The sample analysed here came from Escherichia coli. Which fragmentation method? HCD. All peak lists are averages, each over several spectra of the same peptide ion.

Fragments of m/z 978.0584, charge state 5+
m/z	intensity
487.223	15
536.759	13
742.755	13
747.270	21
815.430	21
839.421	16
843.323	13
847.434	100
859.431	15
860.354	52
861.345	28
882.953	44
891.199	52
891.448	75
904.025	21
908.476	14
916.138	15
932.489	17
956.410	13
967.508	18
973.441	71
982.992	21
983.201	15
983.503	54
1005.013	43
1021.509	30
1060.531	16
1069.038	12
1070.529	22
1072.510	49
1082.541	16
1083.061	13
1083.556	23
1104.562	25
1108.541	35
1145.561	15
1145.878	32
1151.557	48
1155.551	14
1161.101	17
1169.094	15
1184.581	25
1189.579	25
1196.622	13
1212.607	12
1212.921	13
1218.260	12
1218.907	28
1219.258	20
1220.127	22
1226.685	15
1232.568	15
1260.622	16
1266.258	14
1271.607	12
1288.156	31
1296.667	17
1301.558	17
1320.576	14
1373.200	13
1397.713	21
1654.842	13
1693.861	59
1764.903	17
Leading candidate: DKNDN[Deamidated]C[Carbamidomethyl]IIVC[Carbamidomethyl]SIEN[Deamidated]FDAMGIHTGDSITVAPAQTLTDKEYQIMR
Confidence: low
Not ruled out: DKN[Deamidated]DNC[Carbamidomethyl]IIVC[Carbamidomethyl]SIEN[Deamidated]FDAMGIHTGDSITVAPAQTLTDKEYQIMR [low]
Too few site-determining ions to place the modification firmly.
Source protein: Carbamoyl phosphate synthase large chain (carB, P00968) | Position in protein: 223-265 | Organism: Escherichia coli
Fragment assignments (best match): 967.508 [y7]; 1082.541 [y8]; 1296.667 [y10]; 1397.713 [y11]; 1693.861 [y14]; 847.434 [y14++]; 1764.903 [y15]; 882.953 [y15++]; 932.489 [y16++]; 1083.061 [y19++]; 1169.094 [y21++]; 1288.156 [y23++]; 1373.200 [y25++]; 1021.509 [y28+++]; 1070.529 [y29+++]; 1189.579 [y32+++]; 861.345 [b7]; 956.410 [b8-H2O]; 1083.556 [y19++ iso1]